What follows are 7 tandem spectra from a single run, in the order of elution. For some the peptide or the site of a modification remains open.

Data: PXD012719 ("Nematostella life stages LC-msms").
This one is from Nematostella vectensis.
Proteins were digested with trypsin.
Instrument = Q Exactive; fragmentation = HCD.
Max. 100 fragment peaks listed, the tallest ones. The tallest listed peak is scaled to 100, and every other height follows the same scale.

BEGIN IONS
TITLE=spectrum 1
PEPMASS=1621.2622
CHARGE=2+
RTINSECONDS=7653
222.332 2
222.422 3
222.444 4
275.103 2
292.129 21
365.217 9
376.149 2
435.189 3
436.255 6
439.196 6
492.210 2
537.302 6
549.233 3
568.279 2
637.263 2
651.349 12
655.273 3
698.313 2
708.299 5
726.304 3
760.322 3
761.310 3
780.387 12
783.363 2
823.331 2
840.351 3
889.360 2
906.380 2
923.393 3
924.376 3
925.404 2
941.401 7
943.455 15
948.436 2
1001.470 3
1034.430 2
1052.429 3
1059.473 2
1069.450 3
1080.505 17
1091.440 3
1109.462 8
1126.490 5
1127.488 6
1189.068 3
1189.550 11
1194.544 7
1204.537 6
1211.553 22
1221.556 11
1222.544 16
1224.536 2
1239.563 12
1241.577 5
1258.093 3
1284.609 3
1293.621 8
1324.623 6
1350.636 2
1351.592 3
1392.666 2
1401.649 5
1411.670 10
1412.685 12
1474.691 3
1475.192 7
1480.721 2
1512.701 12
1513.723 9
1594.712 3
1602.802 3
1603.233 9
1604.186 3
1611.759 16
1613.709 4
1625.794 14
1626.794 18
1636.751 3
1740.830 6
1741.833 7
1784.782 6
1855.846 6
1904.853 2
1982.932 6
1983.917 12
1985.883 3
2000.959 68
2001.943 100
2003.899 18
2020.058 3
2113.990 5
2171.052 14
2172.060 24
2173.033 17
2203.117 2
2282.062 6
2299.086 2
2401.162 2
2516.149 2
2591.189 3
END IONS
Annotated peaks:
- y(3), 365.217
- y(4), 436.255
- y(5), 537.302
- y(6), 651.349
- y(7), 780.387
- y(8), 943.455
- y(9), 1080.505
- y(10), 1211.553
- y(11), 1324.623
- y(12), 1411.670
- y(13), 1512.701
- y(14), 1625.794
- y(15), 1740.830
- y(17), 2000.959
- y(18), 2113.990
- y(19), 2171.052
- y(20), 2299.086
- y(26)^2, 1474.691
- b(2), 292.129
- b(3), 439.196
- b(5), 655.273
- b(6), 726.304
- b(7), 840.351
- b(8), 941.401
- b(9), 1069.450
- b(10), 1126.490
- b(11), 1239.563
- y(10)-NH3, 1194.544
- y(17)-H2O, 1982.932
- y(17)-NH3, 1983.917
- y(20)-NH3, 2282.062
- y(23)-NH3^2, 1284.609
- y(25)-NH3^2, 1392.666
- b(2)-NH3, 275.103
- b(5)-H2O, 637.263
- b(6)-H2O, 708.299
- b(7)-NH3, 823.331
- b(8)-H2O, 923.393
- b(8)-NH3, 924.376
- b(9)-NH3, 1052.429
- b(10)-NH3, 1109.462
- b(11)-H2O, 1221.556
- b(11)-NH3, 1222.544
- a(6), 698.313
- prec-NH3^2, 1611.759
- internal PYD, 376.149
- internal FSEA, 435.189
- internal QFSE, 492.210
- b(10) M+1, 1127.488
- y(12) M+1, 1412.685
- y(26)^2 M+1, 1475.192
- y(14) M+1, 1626.794
- y(15) M+1, 1741.833
- y(19) M+1, 2172.060
Possible sequences:
#1 YQFSEANTQGLPYDLTSIMHYENTAFAK isolated at M+2 0.99
Source protein: Metalloendopeptidase (NEMVEDRAFT_v1g98917, A7RZN5)

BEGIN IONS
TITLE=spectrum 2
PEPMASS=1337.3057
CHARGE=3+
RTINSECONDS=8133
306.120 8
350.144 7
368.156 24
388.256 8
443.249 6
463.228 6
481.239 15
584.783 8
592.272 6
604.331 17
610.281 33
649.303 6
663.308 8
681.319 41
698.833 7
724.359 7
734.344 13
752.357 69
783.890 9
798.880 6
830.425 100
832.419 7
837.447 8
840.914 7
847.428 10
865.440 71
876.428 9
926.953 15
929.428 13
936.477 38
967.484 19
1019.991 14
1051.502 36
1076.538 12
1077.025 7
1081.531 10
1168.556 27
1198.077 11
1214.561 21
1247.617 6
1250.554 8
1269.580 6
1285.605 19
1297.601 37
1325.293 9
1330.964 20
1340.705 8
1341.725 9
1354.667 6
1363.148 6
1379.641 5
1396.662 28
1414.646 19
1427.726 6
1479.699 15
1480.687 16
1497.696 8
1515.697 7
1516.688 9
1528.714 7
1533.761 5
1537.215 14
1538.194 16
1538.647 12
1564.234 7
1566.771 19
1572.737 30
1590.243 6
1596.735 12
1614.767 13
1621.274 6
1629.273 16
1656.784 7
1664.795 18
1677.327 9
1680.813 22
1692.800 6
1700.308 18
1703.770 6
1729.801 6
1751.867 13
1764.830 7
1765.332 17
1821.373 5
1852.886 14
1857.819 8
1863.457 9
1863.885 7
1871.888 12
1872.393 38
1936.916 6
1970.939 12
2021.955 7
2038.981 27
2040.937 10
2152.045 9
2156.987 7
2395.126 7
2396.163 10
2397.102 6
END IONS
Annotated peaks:
- y(3), 388.256
- y(5), 604.331
- y(7), 830.425
- y(8), 967.484
- y(9), 1081.531
- y(10), 1168.556
- y(10)^2, 584.783
- y(11), 1297.601
- y(11)^2, 649.303
- y(12), 1396.662
- y(12)^2, 698.833
- y(14), 1566.771
- y(14)^2, 783.890
- y(15), 1680.813
- y(15)^2, 840.914
- y(16), 1751.867
- y(16)^2, 876.428
- y(17), 1852.886
- y(17)^2, 926.953
- y(19), 2038.981
- y(19)^2, 1019.991
- y(20), 2152.045
- y(20)^2, 1076.538
- y(22), 2395.126
- y(22)^2, 1198.077
- y(23)^2, 1247.617
- y(27)^2, 1479.699
- y(28)^2, 1537.215
- y(29)^2, 1572.737
- y(30)^2, 1629.273
- y(31)^2, 1664.795
- y(32)^2, 1700.308
- y(33)^2, 1764.830
- y(34)^2, 1821.373
- y(35)^2, 1871.888
- b(3), 368.156
- b(4), 481.239
- b(5), 610.281
- b(6), 681.319
- b(7), 752.357
- b(8), 865.440
- b(9), 936.477
- b(10), 1051.502
- b(11), 1214.561
- b(12), 1285.605
- b(13), 1414.646
- b(14), 1515.697
- b(15), 1614.767
- b(17)^2, 929.428
- b(18), 1970.939
- b(20), 2156.987
- b(30)^2, 1590.243
- y(12)-NH3, 1379.641
- y(19)-NH3, 2021.955
- y(28)-NH3^2, 1528.714
- y(29)-NH3^2, 1564.234
- b(3)-H2O, 350.144
- b(4)-H2O, 463.228
- b(5)-H2O, 592.272
- b(6)-H2O, 663.308
- b(7)-H2O, 734.344
- b(8)-H2O, 847.428
- b(14)-H2O, 1497.696
- b(15)-H2O, 1596.735
- b(15)-H2O^2, 798.880
- a(7), 724.359
- a(8), 837.447
- prec-H2O^3, 1330.964
- b(14) M+1, 1516.688
- y(33)^2 M+1, 1765.332
- y(35)^2 M+1, 1872.393
Possible sequences:
#1 HETLEAAIADYAETVNELGETANGLVESNHPESEQIK isolated at M+1 0.99
Source protein: Spectrin beta chain (NEMVEDRAFT_v1g165235, A7S1C0)

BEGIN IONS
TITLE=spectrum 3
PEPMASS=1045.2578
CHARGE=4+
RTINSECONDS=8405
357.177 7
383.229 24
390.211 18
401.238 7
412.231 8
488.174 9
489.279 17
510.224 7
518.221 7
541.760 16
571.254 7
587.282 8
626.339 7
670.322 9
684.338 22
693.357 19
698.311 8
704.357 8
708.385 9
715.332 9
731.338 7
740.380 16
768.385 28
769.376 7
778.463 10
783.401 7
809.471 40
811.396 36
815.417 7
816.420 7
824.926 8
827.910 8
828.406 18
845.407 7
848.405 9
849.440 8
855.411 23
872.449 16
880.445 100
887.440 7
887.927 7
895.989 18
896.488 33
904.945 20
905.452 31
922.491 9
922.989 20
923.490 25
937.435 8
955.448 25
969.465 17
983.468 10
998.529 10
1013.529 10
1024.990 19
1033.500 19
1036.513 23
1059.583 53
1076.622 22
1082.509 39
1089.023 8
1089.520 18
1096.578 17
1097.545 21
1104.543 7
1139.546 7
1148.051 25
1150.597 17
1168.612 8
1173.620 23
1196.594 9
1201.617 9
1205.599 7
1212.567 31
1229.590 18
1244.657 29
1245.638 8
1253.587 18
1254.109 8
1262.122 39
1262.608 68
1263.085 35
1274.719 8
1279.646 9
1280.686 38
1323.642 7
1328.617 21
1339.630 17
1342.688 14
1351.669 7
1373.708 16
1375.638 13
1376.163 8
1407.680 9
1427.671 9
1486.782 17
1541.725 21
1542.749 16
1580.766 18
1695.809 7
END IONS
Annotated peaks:
- y(3), 390.211
- y(4), 489.279
- y(5), 626.339
- y(6), 740.380
- y(7), 855.411
- y(8), 983.468
- y(11), 1339.630
- y(11)^2, 670.322
- y(13), 1580.766
- y(14), 1695.809
- y(14)^2, 848.405
- y(15)^2, 904.945
- y(16)^2, 969.465
- y(17)^2, 1033.500
- y(18)^2, 1097.545
- y(19)^2, 1148.051
- y(20)^2, 1212.567
- y(21)^2, 1262.122
- b(4), 488.174
- b(6), 698.311
- b(7), 811.396
- b(9), 955.448
- b(12), 1328.617
- b(13), 1427.671
- b(14), 1541.725
- y(17)-NH3^2, 1024.990
- y(18)-NH3^2, 1089.023
- y(19)-NH3^2, 1139.546
- y(21)-NH3^2, 1253.587
- b(9)-H2O, 937.435
- a(7), 783.401
- internal LDQ, 357.177
- internal PFEVN, 587.282
- y(15)^2 M+1, 905.452
- y(18)-NH3^2 M+1, 1089.520
Possible sequences:
#1 WGDEPILGSPFEVNIVETQQELDQLNELQDNHVTNR isolated at M+1 0.85
#2 WGDEPILGSPFEVN[Deamidated]IVETQQELDQLNELQDNHVTNR 0.10
Deamidation and a 13C precursor both add about 1 Da.
Source protein: Calponin-homology (CH) domain-containing protein (NEMVEDRAFT_v1g240553, A7RTE6)

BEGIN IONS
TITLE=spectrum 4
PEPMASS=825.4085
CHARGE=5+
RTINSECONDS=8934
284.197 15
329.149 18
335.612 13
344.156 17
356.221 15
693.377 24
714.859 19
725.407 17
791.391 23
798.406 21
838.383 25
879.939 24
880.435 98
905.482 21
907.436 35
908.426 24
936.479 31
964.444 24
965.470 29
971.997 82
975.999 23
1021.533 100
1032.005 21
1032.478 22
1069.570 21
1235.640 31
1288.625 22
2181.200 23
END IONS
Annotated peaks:
- y(14)^2, 798.406
- y(15)^2, 879.939
- y(16)^2, 936.479
- y(17)^2, 971.997
- y(18)^2, 1021.533
- b(3), 344.156
- internal VAL, 284.197
- y(15)^2 M+1, 880.435
Possible sequences:
#1 SQQIFLKDVDSEC[Carbamidomethyl]SQDTVVALYDFVAQEAGELNFKK isolated at M+1 0.60

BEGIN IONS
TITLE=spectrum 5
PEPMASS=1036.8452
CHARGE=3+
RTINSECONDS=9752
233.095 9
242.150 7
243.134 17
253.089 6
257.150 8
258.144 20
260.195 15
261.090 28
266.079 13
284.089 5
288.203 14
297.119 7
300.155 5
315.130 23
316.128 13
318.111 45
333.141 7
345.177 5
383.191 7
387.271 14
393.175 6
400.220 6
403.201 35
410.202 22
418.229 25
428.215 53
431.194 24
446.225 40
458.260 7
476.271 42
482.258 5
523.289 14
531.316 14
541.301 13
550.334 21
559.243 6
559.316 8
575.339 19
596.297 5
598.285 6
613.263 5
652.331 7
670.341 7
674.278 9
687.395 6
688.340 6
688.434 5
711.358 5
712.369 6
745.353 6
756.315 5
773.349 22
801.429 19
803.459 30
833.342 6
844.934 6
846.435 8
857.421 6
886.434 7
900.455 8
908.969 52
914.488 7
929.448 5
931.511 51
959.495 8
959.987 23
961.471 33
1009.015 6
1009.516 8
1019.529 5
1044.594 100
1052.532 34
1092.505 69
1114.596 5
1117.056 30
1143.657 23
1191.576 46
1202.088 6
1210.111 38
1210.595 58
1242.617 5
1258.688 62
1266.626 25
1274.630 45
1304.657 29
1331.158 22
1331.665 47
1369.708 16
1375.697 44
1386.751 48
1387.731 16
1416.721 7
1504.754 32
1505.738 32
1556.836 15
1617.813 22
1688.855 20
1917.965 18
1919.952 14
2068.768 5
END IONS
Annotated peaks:
- y(2), 288.203
- y(3), 387.271
- y(4), 550.334
- y(5), 687.395
- y(6), 801.429
- y(7), 961.471
- y(8), 1092.505
- y(9), 1191.576
- y(9)^2, 596.297
- y(10), 1304.657
- y(11), 1375.697
- y(12), 1504.754
- y(13), 1617.813
- y(14), 1688.855
- y(14)^2, 844.934
- y(15)^2, 908.969
- y(16), 1917.965
- y(16)^2, 959.495
- y(17)^2, 1009.015
- y(18)^2, 1052.532
- y(19)^2, 1117.056
- y(20)^2, 1210.111
- y(21)^2, 1274.630
- y(22)^2, 1331.158
- y(23)^2, 1387.731
- b(4), 333.141
- b(5), 446.225
- b(6), 559.316
- b(7), 688.340
- y(15)-NH3^2, 900.455
- b(4)-H2O, 315.130
- b(5)-H2O, 428.215
- b(6)-H2O, 541.301
- b(7)-H2O, 670.341
- a(5), 418.229
- a(6), 531.316
- internal IE, 243.134
- internal SGL, 258.144
- internal EW, 316.128
- internal SSGL, 345.177
- internal VTQA, 400.220
- y(17)^2 M+1, 1009.516
- y(22)^2 M+1, 1331.665
Possible sequences:
#1 TSSGLIEWESVTQALEALVMC[Carbamidomethyl]NHYVIR isolated at M+2 0.90
Source protein: RRM domain-containing protein (NEMVEDRAFT_v1g244049, A7SAW4)

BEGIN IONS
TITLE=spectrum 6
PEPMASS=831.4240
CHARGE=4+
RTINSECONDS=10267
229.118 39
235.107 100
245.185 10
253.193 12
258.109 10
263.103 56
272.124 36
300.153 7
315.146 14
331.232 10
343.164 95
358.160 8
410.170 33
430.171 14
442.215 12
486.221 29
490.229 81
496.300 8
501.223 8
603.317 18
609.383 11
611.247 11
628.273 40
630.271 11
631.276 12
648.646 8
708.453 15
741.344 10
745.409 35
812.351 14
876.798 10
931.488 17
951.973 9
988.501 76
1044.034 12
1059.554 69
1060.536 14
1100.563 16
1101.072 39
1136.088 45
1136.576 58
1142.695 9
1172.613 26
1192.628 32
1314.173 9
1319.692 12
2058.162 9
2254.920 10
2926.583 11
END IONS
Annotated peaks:
- y(4), 496.300
- y(5), 609.383
- y(6), 708.453
- y(16)^2, 951.973
- y(18)^2, 1044.034
- y(19)^2, 1100.563
- y(20)^2, 1136.088
- y(21)^2, 1192.628
- y(23)^2, 1314.173
- b(2), 263.103
- b(3), 410.170
- a(2), 235.107
- internal ALD, 300.153
- internal AGW, 315.146
- internal DNI, 343.164
- internal DAGW, 430.171
- internal LENE, 486.221
- y(19)^2 M+1, 1101.072
Possible sequences:
#1 DFFVDAGWIALALDHLENEDDNIVLHALR isolated at M+1 0.90
Source protein: Uncharacterized protein (NEMVEDRAFT_v1g238452, A7RI49)

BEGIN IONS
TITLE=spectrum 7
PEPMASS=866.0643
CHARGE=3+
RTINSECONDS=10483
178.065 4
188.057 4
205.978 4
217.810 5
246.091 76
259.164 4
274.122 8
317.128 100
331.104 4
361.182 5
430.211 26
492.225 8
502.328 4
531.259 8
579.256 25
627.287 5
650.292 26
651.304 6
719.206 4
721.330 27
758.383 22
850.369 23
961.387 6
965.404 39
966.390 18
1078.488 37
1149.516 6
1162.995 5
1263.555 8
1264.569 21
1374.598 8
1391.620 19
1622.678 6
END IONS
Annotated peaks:
- y(3), 361.182
- y(4), 492.225
- y(5), 579.256
- y(6), 650.292
- y(7), 721.330
- y(8), 850.369
- y(9), 965.404
- y(10), 1078.488
- y(11), 1149.516
- y(12), 1263.555
- y(13), 1391.620
- b(2), 246.091
- b(3), 317.128
- b(4), 430.211
- b(5), 531.259
- b(7), 758.383
- y(13)-NH3, 1374.598
- b(6)-H2O, 627.287
- internal IC[Carbamidomethyl], 274.122
Possible sequences:
#1 [Carbamyl]-MAAITNIC[Carbamidomethyl]STVQNALDEAASMGER 0.90
Source protein: C2 domain-containing protein (NEMVEDRAFT_v1g91324, A7RS41)